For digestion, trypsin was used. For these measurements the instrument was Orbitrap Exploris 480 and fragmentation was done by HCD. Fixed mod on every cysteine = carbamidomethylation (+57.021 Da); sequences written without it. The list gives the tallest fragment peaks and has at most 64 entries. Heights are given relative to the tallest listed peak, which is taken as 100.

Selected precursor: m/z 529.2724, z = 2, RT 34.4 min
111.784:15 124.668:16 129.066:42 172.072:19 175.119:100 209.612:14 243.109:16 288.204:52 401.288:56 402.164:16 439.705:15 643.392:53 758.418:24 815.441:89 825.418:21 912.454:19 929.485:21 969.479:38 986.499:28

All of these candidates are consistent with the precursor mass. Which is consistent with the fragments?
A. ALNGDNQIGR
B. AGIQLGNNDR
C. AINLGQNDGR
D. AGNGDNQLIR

D = AGNGDNQLIR. Matched b and y ions: 2 for A, 4 for B, 2 for C and 10 for D.

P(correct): 99%
Fragment ions:
m/z 175.119: y1
m/z 815.441: y7
m/z 401.288: y3
m/z 643.392: y5
m/z 288.204: y2
m/z 129.066: b2
m/z 969.479: y9-NH3
m/z 986.499: y9
m/z 758.418: y6
m/z 929.485: y8
m/z 172.072: int. GN
m/z 912.454: y8-NH3
m/z 243.109: b3